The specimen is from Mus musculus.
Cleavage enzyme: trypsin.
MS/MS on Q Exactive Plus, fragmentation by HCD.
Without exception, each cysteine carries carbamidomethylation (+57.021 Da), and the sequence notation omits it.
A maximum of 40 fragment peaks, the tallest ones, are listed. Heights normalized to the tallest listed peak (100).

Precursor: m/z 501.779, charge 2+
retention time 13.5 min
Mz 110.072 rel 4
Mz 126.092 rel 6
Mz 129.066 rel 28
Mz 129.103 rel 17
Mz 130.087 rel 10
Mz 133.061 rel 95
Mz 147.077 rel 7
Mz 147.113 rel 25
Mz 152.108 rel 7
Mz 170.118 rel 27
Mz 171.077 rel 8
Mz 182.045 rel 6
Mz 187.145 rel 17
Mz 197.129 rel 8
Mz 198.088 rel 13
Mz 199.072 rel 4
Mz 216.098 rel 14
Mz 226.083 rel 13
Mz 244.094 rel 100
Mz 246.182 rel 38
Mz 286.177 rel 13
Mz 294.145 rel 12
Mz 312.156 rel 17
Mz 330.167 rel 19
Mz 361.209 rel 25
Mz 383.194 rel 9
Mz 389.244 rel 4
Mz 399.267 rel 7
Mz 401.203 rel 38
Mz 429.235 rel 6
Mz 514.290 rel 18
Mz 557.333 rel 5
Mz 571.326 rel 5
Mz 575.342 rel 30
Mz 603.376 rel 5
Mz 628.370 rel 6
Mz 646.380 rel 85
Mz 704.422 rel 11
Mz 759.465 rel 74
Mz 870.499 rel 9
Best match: DQIAK(hib)DVK
Reliability: very likely
PTMs: hydroxyisobutyrylation on K5; Calculated monoisotopic mass: 1001.5393 Da; Matched intensity: 64%; Cleavages seen: 6 of 7; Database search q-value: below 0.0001; From protein: CD81 antigen (Cd81, P35762); Protein positions: 117-124; Observed mass: 1001.543 Da; Stretches of unproven order: D1-Q2
Fragment matches:
Mz 110.072 rel 4 ann unassigned
Mz 126.092 rel 6 ann unassigned
Mz 129.066 rel 28 ann unassigned
Mz 129.103 rel 17 ann y1-H2O
Mz 130.087 rel 10 ann y1-NH3
Mz 133.061 rel 95 ann unassigned
Mz 147.077 rel 7 ann unassigned
Mz 147.113 rel 25 ann y1
Mz 152.108 rel 7 ann unassigned
Mz 170.118 rel 27 ann unassigned
Mz 171.077 rel 8 ann unassigned
Mz 182.045 rel 6 ann unassigned
Mz 187.145 rel 17 ann unassigned
Mz 197.129 rel 8 ann unassigned
Mz 198.088 rel 13 ann unassigned
Mz 199.072 rel 4 ann unassigned
Mz 216.098 rel 14 ann a2
Mz 226.083 rel 13 ann b2-H2O
Mz 244.094 rel 100 ann b2
Mz 246.182 rel 38 ann y2
Mz 286.177 rel 13 ann int AK(hib)
Mz 294.145 rel 12 ann unassigned
Mz 312.156 rel 17 ann unassigned
Mz 330.167 rel 19 ann int K(hib)D
Mz 361.209 rel 25 ann y3
Mz 383.194 rel 9 ann unassigned
Mz 389.244 rel 4 ann unassigned
Mz 399.267 rel 7 ann unassigned
Mz 401.203 rel 38 ann int AK(hib)D
Mz 429.235 rel 6 ann int K(hib)DV
Mz 514.290 rel 18 ann int IAK(hib)D
Mz 557.333 rel 5 ann y4-H2O
Mz 571.326 rel 5 ann unassigned
Mz 575.342 rel 30 ann y4
Mz 603.376 rel 5 ann unassigned
Mz 628.370 rel 6 ann y5-H2O
Mz 646.380 rel 85 ann y5
Mz 704.422 rel 11 ann unassigned
Mz 759.465 rel 74 ann y6
Mz 870.499 rel 9 ann y7-NH3